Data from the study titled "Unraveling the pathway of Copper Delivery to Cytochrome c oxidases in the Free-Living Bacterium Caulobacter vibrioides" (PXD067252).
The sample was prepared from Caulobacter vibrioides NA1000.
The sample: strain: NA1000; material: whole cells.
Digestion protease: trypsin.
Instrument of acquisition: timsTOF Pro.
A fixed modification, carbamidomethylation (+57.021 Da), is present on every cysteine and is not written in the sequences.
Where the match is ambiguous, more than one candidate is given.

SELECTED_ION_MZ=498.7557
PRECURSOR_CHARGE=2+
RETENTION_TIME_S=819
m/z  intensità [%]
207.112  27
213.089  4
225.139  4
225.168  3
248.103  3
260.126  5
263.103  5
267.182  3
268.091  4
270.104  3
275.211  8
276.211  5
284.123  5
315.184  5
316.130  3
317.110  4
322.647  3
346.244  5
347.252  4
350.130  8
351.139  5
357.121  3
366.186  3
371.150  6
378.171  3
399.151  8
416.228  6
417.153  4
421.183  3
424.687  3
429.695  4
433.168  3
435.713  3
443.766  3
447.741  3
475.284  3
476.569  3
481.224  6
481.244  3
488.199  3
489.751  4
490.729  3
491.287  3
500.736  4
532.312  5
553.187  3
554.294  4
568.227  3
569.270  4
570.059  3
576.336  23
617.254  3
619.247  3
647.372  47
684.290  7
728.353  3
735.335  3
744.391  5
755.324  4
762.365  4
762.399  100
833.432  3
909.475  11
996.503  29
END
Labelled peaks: 275.211 y2; 346.244 y3; 475.284 y4; 576.336 y5; 647.372 y6; 762.399 y7; 909.475 y8; 350.130 b3; 315.184 y6-H2O^2+; 744.391 y7-H2O; 207.112 a2; 489.751 precursor-H2O^2+; 996.503 precursor; 263.103 int FD
Rank 1: SFDATEAKK
Match confidence: 99%
Mass error: +4.5 ppm; Intensity explained: 60%; Bond coverage: 7 of 8; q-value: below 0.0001; Taxon: Caulobacter vibrioides; Neutral mass: 995.497 Da